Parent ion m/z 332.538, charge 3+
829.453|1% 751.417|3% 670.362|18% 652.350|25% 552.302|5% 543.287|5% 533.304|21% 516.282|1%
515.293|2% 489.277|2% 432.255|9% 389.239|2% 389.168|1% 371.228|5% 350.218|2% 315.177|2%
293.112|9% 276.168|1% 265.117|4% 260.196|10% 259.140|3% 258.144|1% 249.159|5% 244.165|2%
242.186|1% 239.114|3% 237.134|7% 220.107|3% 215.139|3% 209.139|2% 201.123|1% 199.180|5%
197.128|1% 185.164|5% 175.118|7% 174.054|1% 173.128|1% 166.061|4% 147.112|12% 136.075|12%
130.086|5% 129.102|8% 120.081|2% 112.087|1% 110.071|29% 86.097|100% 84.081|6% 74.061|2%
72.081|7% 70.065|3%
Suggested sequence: LLVHTGVTR
Certainty: weak
Other candidates: ILVHTGVTR (weak)
Peak assignments (best match):
86.097  L/I immonium
110.071  H immonium
652.350  y6-H2O
533.304  y5
670.362  y6
432.255  y4
237.134  internal-VH
72.081  V immonium
175.118  y1
199.180  a2
259.140  y2-NH3
239.114  internal-HT
751.417  y7-H2O
209.139  internal-VH-CO
515.293  y5-H2O
74.061  T immonium
350.218  internal-LVH
201.123  internal-VT
173.128  internal-VT-CO
276.168  y2
516.282  y5-NH3
112.087  R-NH3 immonium
258.144  internal-TGV

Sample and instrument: Sample organism: Schistosoma mansoni. Conditions of this sample: material: male posterior third (back end); time: adult, 45 days after mouse infection; sex: male. The protein sample was treated with trypsin for digestion.